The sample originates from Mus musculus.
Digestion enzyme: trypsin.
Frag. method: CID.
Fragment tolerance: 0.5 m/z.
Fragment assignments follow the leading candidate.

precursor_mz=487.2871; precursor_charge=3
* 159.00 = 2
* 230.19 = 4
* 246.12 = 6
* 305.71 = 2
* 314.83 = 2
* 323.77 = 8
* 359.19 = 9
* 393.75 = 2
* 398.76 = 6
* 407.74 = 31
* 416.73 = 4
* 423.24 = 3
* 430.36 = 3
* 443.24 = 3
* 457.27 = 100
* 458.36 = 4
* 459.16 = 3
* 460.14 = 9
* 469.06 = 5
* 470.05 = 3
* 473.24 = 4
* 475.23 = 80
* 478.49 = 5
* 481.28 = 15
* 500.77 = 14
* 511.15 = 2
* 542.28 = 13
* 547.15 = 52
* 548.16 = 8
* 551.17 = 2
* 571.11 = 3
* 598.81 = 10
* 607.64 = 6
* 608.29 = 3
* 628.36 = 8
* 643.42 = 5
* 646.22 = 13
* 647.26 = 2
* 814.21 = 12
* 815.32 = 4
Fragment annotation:
246.12  y2 +AR
359.19  y3 +L
460.14  y4 +T
547.15  y5 +S
646.22  y6 +V
323.77  y6^2+
416.73  y7^2+ +W
628.36  b4
814.21  b5 +W
407.74  b5^2+
457.27  b6^2+ +V
500.77  b7^2+ +S
643.42  b10^2+ +TLA
443.24  y4-NH3
542.28  b8-H2O^2+
598.81  b9-H2O^2+
481.28  prec-H2O^3+
159.00  imm. W
548.16  y5 M+1
647.26  y6 M+1
815.32  b5 M+1
Candidates, best first:
1) [TMT6plex]-DLLGWVSTLAR [confident, 99%]
Molecular formula: C64[13C]4H111N16[15N]O18
Theoretical neutral mass: 1458.8398 Da
Error: -0.2 ppm
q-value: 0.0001
Protein match: Microtubule-actin cross-linking factor 1, isoforms 1/2/3/4 (Macf1, Q9QXZ0)
Location: 1433-1443
Order taken from the database: D1-G4